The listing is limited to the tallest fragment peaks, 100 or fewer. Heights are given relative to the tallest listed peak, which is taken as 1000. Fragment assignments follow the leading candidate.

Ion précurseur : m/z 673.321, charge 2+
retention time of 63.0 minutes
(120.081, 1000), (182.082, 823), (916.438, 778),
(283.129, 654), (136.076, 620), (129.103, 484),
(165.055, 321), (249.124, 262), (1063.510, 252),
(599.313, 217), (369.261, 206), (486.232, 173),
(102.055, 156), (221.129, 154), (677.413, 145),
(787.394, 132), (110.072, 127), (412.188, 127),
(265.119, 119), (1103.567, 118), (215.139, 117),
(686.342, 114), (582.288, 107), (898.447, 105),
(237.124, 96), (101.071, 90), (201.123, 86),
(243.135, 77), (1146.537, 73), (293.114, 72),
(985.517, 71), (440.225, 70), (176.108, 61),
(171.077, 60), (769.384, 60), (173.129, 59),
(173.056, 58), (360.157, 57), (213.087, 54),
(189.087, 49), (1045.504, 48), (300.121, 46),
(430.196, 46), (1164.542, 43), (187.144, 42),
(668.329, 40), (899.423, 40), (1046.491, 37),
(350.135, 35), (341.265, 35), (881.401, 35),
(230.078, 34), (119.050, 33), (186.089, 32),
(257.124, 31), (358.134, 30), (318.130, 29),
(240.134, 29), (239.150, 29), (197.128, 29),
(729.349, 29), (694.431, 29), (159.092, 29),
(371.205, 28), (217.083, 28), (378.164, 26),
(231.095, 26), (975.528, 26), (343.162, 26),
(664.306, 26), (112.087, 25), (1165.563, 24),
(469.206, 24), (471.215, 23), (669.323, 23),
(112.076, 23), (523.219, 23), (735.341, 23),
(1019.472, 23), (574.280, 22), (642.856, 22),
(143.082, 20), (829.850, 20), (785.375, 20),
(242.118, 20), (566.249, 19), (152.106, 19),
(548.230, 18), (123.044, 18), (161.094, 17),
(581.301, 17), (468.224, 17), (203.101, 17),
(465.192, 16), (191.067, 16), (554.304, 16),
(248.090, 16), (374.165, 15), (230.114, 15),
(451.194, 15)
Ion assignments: 182.08 -> y1+ +Y, 283.13 -> y2+ +T, 430.20 -> y3+ +F, 371.21 -> b3+ +KQN, 486.23 -> b4+ +D, 599.31 -> b5+ +I, 686.34 -> b6+ +S, 787.39 -> b7+ +T, 916.44 -> b8+ +E, 1063.51 -> b9+ +F, 1164.54 -> b10+ +T, 265.12 -> y2-H2O+, 412.19 -> y3-H2O+, 239.15 -> b2-H2O+, 240.13 -> b2-NH3+, 468.22 -> b4-H2O+, 469.21 -> b4-NH3+, 581.30 -> b5-H2O+, 582.29 -> b5-NH3+, 668.33 -> b6-H2O+, 669.32 -> b6-NH3+, 769.38 -> b7-H2O+, 1045.50 -> b9-H2O+, 1046.49 -> b9-NH3+, 1146.54 -> b10-H2O+, 664.31 -> precursor-H2O++, 161.09 -> int(ST-CO), 171.08 -> int(ST-H2O), 173.13 -> int(IS-CO), 189.09 -> int(ST), 201.12 -> int(IS), 221.13 -> int(FT-CO), 230.08 -> int(ND), 249.12 -> int(FT), 300.12 -> int(STE-H2O), 318.13 -> int(STE), 343.16 -> int(NDI), 358.13 -> int(QND), 360.16 -> int(TEF-H2O), 378.16 -> int(TEF), 101.07 -> imm(Q), 102.06 -> imm(E), 120.08 -> imm(F), 136.08 -> imm(Y)
Hits: {"KQNDISTEFTY": "99%"}
Elemental formula: C59H88N14O22 | Calculated mass: 1344.6198 Da | Explained intensity: 68% | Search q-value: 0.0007 | Protein: Ribokinase (RBKS, Q9H477) | Position in protein: 89-99 | Organism: Homo sapiens | Precursor neutral mass: 1344.627 Da | Order taken from the database: K1-N3

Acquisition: The sample under study is from Homo sapiens. Sample conditions: extract: MHC class I immunoprecipitated peptides. The peptides were analyzed without enzymatic digestion. MS used: orbitrap.